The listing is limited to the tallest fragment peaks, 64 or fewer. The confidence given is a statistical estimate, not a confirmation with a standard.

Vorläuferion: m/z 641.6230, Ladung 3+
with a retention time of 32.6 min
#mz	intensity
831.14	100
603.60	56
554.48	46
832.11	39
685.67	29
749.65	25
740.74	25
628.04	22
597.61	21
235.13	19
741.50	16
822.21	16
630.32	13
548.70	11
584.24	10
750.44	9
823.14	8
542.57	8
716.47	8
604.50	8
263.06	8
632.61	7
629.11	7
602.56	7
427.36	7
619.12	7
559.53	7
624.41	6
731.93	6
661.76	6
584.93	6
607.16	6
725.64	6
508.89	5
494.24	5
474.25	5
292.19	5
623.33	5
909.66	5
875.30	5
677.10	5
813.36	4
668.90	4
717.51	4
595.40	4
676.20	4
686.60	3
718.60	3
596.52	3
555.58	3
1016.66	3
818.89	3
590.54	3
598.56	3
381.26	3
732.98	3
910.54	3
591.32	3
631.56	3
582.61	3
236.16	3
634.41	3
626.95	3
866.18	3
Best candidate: DFYQDHTYHNQWLR (almost certain)
Modifications: none
Formula: C88H115N25O25
Theoretical neutral mass: 1921.8496 Da
Matched intensity: 58%
Backbone bonds with an ion: 10 of 13
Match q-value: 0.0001
Source protein: KOW domain-containing protein (Tb03.30P12.320, Q57ZE0)
Residues whose order the peaks leave open: Y8-H9, W12-R14
Fragment matches: 235.13: a2+; 508.89: y7++; 554.48: b4+ or y12+++; 559.53: y8++; 597.61: y13-H2O+++; 602.56: y4+; 603.60: y13+++; 628.04: y9++; 685.67: y10++; 716.47: y5+; 717.51: y5+ isotope; 725.64: b11++; 740.74: y11-H2O++; 749.65: y11++; 822.21: y12-H2O++; 831.14: y12++; 1016.66: y7+

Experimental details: The sample was prepared from Trypanosoma brucei brucei TREU927. Sample details: strain: TREU927; material: affinity-purified mitoribosomal small subunit assembly intermediate. Digestion protease: trypsin. The mass spectrometer was LTQ Orbitrap Elite. The fragment scans are low resolution (about ±0.5 m/z).